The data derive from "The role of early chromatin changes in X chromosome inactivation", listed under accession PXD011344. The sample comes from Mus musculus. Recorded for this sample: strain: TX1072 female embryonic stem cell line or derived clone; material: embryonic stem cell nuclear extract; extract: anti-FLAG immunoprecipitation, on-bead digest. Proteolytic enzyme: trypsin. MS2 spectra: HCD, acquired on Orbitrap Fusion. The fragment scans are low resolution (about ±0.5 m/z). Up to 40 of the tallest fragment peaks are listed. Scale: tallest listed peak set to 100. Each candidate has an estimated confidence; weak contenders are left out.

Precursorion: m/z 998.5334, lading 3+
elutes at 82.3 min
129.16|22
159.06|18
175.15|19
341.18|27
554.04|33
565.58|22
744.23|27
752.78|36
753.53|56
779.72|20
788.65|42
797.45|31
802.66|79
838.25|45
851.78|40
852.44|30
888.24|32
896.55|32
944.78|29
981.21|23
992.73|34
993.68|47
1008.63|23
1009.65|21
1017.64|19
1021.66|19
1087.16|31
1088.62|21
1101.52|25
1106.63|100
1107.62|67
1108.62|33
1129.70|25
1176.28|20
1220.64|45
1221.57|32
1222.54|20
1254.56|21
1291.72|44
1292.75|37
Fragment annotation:
y3 341.18
y7 797.45
y8 896.55
y10 1106.63
y10++ 554.04
y11 1220.64
y12 1291.72
y21++ 1176.28
b10 1129.70
b10++ 565.58
b13++ 752.78
b14++ 802.66
b15++ 851.78
b17++ 944.78
y1-H2O 129.16
y10-H2O 1088.62
a10 1101.52
p-H2O+++ 992.73
y10 isotope 1107.62
y11 isotope 1221.57
y12 isotope 1292.75
Candidate: VFGTHTTQKELFDVVANPLVDDLIHGK
Reliability: good, 90%
Formula: C136H213N35O41
Precursor mass error: +4.2 ppm
Share of listed intensity explained: 59%
Bond coverage: 10 of 26
Source protein: Kinesin-like protein KIF23 (Kif23, E9Q5G3)
Location: 78-104
Taxon: Mus musculus